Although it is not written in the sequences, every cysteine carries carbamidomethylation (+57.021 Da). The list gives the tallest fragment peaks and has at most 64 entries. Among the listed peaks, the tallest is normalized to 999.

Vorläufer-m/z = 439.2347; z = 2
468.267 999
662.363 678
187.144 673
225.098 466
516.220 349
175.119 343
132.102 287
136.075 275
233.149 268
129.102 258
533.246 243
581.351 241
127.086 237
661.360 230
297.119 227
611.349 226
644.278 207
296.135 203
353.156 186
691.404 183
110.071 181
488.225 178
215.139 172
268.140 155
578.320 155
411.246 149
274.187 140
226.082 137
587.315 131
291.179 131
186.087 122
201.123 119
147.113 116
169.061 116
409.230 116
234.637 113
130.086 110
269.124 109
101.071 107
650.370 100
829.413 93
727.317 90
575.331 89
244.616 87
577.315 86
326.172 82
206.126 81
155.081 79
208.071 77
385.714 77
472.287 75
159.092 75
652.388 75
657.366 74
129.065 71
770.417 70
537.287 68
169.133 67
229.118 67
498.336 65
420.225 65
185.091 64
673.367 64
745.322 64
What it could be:
#1 (pyro)-QNALGHVR [99%]
Modified residues: cyclisation to pyroglutamate on the N-terminus
Elemental formula: C37H60N14O11
Theoretical neutral mass: 876.4566 Da
Intensity explained: 27%
Protein: 1-acyl-sn-glycerol-3-phosphate acyltransferase epsilon (AGPAT5, Q9NUQ2)
Location: 109-116
Taxon: Homo sapiens
Precursor neutral mass: 876.455 Da
Fragment matches:
ion	m/z
Q immonium	101.071
H immonium	110.071
y1+	175.119
b2-H2O+	208.071
b2+	226.082
y4++	234.637
a3+	269.124
y2+	274.187
y5++	291.179
b3+	297.119
y3+	411.246
y4+	468.267
y5+	581.351
y6+	652.388

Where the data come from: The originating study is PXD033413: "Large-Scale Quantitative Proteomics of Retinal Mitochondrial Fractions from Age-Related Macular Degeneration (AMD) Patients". The sample was prepared from Homo sapiens. Sample details: material: retinal pigment epithelium, organelle-enriched fraction; clinical group: no AMD (Minnesota Grading System stage 1). Digestion of the proteins employed trypsin. Tandem mass spectra were obtained on Orbitrap Fusion Lumos.